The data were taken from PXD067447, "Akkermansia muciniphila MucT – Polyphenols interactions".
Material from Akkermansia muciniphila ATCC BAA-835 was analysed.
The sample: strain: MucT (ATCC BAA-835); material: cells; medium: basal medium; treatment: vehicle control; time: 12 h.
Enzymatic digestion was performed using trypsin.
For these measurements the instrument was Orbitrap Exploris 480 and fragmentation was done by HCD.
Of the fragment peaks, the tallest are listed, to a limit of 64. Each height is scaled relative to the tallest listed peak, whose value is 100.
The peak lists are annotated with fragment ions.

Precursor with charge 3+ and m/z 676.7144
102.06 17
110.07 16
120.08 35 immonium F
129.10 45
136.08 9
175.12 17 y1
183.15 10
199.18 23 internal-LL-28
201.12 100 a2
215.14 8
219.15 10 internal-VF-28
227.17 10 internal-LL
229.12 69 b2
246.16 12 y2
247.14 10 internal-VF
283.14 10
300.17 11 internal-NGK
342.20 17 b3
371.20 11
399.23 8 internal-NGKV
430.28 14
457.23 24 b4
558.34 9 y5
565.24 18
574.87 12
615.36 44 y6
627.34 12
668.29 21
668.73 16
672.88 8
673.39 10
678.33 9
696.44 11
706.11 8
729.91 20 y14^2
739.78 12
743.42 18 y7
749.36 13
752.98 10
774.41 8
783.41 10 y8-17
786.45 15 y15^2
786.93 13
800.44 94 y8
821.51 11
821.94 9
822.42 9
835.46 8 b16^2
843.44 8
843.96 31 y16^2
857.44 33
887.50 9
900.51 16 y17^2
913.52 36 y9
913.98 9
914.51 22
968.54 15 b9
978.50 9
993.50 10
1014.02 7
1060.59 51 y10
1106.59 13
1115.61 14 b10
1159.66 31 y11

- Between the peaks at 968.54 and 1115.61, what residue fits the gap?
  The residue mass of phenylalanine (F) is 147.07, which matches the gap of 147.07.

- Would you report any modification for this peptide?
  None.

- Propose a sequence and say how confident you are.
  - DLLDINGKVFIGQGQAIAR (prob. 0.99)

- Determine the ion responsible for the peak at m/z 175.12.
  Ion: y1. m/z: 175.12. Corresponds to the last residue (R), charge 1+.

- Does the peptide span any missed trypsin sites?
  Yes: after K8 (1 in all).

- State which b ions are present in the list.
  b2, b3, b4, b9, b10 and b16.